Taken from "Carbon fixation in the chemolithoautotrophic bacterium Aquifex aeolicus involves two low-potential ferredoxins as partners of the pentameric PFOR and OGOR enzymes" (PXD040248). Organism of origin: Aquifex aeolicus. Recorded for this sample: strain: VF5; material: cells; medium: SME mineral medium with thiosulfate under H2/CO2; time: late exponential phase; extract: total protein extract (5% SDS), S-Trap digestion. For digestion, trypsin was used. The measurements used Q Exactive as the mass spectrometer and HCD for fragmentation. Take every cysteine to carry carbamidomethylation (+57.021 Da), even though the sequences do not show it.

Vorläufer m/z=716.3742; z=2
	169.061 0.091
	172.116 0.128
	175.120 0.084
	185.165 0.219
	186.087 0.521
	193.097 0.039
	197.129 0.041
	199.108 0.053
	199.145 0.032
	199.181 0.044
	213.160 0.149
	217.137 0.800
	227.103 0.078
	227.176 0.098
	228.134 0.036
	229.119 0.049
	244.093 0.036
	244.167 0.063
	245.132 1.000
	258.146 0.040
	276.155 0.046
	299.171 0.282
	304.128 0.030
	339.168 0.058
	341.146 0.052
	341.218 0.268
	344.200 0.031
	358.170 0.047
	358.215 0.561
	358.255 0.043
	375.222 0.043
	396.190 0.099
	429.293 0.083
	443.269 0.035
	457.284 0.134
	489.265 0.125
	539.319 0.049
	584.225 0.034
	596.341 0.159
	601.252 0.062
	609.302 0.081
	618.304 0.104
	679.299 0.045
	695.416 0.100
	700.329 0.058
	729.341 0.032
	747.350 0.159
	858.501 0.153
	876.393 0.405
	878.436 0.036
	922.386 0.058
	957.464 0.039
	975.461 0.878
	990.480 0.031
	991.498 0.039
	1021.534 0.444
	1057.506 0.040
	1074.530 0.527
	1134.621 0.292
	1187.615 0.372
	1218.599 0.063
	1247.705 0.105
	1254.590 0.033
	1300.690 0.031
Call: MLLVVEEENVEK
Reliability: very strong, 99%
Calculated mass: 1430.7327 Da | Matched intensity: 59% | Cleavages seen: 10 of 11 | Species: Aquifex aeolicus | Neutral mass: 1430.734 Da | Residues the ladder does not order: E11-K12
Explained peaks:
m/z 185.165: internal LV-CO
m/z 199.145: internal VV
m/z 199.181: internal LL-CO
m/z 213.160: internal LV
m/z 217.137: a2
m/z 227.176: internal LL
m/z 229.119: internal VE
m/z 244.093: internal EN
m/z 245.132: b2
m/z 258.146: y2-H2O
m/z 276.155: y2
m/z 358.215: b3
m/z 375.222: y3
m/z 457.284: b4
m/z 489.265: y4
m/z 618.304: y5
m/z 729.341: y6-H2O
m/z 747.350: y6
m/z 876.393: y7
m/z 975.461: y8
m/z 1074.530: y9
m/z 1187.615: y10
m/z 1300.690: y11